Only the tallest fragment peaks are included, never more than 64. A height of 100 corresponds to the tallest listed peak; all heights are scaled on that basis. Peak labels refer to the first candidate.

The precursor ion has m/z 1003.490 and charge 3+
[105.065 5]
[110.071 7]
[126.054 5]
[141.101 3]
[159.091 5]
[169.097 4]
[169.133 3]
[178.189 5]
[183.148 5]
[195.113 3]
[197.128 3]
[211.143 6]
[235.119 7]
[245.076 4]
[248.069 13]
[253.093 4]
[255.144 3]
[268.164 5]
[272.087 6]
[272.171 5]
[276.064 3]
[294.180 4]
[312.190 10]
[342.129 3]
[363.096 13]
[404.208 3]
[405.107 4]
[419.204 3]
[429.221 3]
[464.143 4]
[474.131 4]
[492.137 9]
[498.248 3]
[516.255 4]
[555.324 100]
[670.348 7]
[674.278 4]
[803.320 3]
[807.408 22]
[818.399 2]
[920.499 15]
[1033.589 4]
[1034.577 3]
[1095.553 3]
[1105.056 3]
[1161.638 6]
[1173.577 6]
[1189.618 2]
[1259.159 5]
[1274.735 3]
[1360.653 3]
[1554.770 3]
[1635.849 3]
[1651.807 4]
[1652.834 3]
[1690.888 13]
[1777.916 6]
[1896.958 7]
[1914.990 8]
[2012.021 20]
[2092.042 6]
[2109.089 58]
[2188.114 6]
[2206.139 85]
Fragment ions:
immonium H	110.07
internal PV-CO	169.13
internal PL-CO	183.15
internal PP	195.11
internal PV	197.13
internal PL	211.14
internal PH	235.12
internal DE	245.08
b2	248.07
internal HD	253.09
y2-NH3	255.14
y2	272.17
internal C(+57.02)D	276.06
internal PLT-H2O	294.18
internal PLT	312.19
internal DEP	342.13
b3	363.10
y7(2+)	404.21
internal C(+57.02)DE	405.11
internal PPHS	419.20
internal PPPH	429.22
a4	464.14
b4-H2O	474.13
b4	492.14
internal PPPHS	516.26
y5	555.32
y6	670.35
b7	803.32
y7	807.41
y8	920.50
y9	1033.59
y10	1161.64
y23(2+)	1259.16
y11	1274.74
b25-NH3(2+)	1360.65
y15	1690.89
y16	1777.92
y17-H2O	1896.96
y17	1914.99
y18	2012.02
y19-NH3	2092.04
y19	2109.09
y20-H2O	2188.11
y20	2206.14
Call: SC(+57.02)DEPLTPPPHSPTSMLQLIHDPVSPR
Certainty: 99%
Modifications: carbamidomethylation on C2; Chemical formula: C130H206N36O42S2; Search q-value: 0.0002; Measured neutral mass: 3007.448 Da; Residues the ladder does not order: S1-C2, P5-T7, P13-M16, P23-S25, P26-R27

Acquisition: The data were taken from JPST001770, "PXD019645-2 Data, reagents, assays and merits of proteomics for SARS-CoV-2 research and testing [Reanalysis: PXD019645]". Digestion: trypsin. The mass spectrometer was Orbitrap Fusion Lumos.